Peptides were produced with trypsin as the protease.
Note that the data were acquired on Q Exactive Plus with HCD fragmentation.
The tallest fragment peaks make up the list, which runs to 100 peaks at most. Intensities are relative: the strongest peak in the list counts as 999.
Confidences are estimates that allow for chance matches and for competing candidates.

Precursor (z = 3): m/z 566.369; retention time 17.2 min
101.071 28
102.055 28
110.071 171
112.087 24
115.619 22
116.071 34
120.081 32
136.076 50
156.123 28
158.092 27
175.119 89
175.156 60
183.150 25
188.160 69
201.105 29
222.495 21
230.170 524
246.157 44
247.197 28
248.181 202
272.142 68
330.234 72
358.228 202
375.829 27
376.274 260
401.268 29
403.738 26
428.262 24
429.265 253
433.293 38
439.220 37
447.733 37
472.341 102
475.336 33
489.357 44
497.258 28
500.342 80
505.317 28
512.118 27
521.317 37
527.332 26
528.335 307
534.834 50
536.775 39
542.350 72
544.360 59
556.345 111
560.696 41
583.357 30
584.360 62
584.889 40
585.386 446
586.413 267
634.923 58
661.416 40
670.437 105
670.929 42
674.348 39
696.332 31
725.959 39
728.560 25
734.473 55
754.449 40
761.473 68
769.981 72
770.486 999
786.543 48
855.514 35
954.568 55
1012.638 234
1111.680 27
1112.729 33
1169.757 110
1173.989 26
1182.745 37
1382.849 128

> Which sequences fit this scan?
#1 (tmt)-QAVPEK(tmt)PLK(tmt): 0.99

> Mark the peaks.
101.071 Imm-Q; 102.055 Imm-E; 230.170 intact tag; 330.234 a1; 358.228 b1; 376.274 y1; 401.268 a2; 429.265 b2; 472.341 y4++; 489.357 y2; 500.342 a3; 528.335 b3; 556.345 b6++; 560.696 parent-NH3+++; 584.360 int(PEK(tmt)); 585.386 y6++; 586.413 y3; 634.923 y7++; 661.416 b8++; 670.437 y8++; 1111.680 b6; 1169.757 y6

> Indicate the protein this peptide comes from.
Activated RNA polymerase II transcriptional coactivator p15 (LOC107055444, A0A8V0YF44), residues 39 to 47.

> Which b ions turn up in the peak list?
b1, b2, b3, b6 and b8.

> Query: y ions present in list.
y1, y2, y3, y4, y6, y7 and y8.

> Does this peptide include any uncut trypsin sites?
Zero.